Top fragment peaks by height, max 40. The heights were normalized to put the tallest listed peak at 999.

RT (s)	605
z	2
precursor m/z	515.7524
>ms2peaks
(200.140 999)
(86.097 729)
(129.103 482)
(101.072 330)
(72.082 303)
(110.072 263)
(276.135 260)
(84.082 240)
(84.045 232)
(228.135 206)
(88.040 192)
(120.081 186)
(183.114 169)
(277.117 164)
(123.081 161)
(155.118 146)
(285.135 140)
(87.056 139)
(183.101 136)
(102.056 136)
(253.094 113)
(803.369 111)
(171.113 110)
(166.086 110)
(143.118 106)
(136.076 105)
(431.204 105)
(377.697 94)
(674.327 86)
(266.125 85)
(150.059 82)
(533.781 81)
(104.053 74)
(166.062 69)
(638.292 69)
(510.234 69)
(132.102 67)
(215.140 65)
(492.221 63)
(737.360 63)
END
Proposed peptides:
  NLEKDHQF 0.90
Formula: C45H67N13O15 | Calculated monoisotopic mass: 1029.4880 Da | Precursor error: +2.2 ppm | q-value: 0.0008 | From protein: Glutamine synthetase (glnA, A0A0K2G9R8) | Species: Nitrospira moscoviensis | Observed mass: 1029.490 Da | Residues whose order the peaks leave open: N1-L2, K4-D5
Annotated peaks: 84.045: imm(E-H2O), 84.082: imm(K-NH3), 86.097: imm(L/I), 87.056: a1, 88.040: imm(D), 101.072: imm(Q), 102.056: imm(E), 110.072: imm(H), 120.081: imm(F), 166.086: y1, 200.140: a2, 228.135: b2, 253.094: int(DH), 266.125: int(HQ), 276.135: y2-H2O, 277.117: y2-NH3, 431.204: y3, 510.234: int(EKDH), 674.327: y5, 737.360: b6, 803.369: y6

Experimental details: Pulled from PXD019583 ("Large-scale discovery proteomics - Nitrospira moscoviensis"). The material is from Nitrospira moscoviensis. The sample: strain: M-1; genome: NZ_CP011801.1; material: cells; medium: NOB mineral salts medium with nitrite; setting: membrane bioreactor, steady state; extract: membrane protein fraction (DDM solubilised). Digestion of the proteins employed chymotrypsin. Recorded on Q Exactive.